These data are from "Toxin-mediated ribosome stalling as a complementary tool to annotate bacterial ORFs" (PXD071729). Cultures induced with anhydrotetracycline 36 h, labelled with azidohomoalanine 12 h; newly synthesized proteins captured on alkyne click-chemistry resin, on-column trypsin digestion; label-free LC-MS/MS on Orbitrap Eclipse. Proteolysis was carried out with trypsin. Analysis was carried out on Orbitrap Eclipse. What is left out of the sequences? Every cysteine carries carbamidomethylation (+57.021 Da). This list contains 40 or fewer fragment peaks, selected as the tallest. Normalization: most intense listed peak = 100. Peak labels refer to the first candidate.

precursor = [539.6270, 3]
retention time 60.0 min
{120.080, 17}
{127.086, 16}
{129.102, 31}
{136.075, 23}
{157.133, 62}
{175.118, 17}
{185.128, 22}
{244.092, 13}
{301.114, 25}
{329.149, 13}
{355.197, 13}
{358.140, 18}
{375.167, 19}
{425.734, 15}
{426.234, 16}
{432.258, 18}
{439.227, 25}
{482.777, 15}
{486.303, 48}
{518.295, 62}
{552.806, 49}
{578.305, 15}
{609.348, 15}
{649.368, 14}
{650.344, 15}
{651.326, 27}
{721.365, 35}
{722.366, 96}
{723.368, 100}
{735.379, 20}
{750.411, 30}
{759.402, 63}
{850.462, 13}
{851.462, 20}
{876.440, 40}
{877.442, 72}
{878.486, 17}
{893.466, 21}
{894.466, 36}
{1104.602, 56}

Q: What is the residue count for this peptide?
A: Its length is 14 residues.

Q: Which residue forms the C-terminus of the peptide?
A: Arginine (R).

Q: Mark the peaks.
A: 175.118 [y1+ +R], 486.303 [y4+ +PLT], 649.368 [y5+ +Y], 750.411 [y6+ +T], 1104.602 [y9+ +PEK], 552.806 [y9++], 609.348 [y10++ +L], 759.402 [y13++ +GDQ], 129.102 [a2+], 301.114 [internal-GDQ], 355.197 [internal-PEK], 136.075 [imm. Y]

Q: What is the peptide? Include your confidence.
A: VGDQLPEKTYPLTR
Match probability: 99%